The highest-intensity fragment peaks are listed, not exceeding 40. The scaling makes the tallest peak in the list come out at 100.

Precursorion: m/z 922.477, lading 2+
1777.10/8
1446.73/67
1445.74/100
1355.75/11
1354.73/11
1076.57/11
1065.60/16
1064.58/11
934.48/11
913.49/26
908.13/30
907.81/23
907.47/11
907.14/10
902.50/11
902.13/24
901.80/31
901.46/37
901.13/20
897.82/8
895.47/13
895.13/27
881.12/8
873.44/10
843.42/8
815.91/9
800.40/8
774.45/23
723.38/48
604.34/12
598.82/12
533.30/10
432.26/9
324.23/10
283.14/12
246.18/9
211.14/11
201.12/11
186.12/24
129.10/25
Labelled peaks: y4 at 432.26; y5 at 533.30; y6 at 604.34; y8 at 774.45; y9 at 902.50; y11 at 1076.57; y15 at 1445.74; y15^2+ at 723.38; a2 at 186.12; p-18^2+ at 913.49; PQG internal at 283.14
Plausible peptides:
1) VNGKPQGSSSQAVATVASR, 90%
Modifications: none
Calculated monoisotopic mass: 1842.9548 Da
Cleavages seen: 7 of 18

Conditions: The material is from Homo sapiens. Fragmentation = HCD.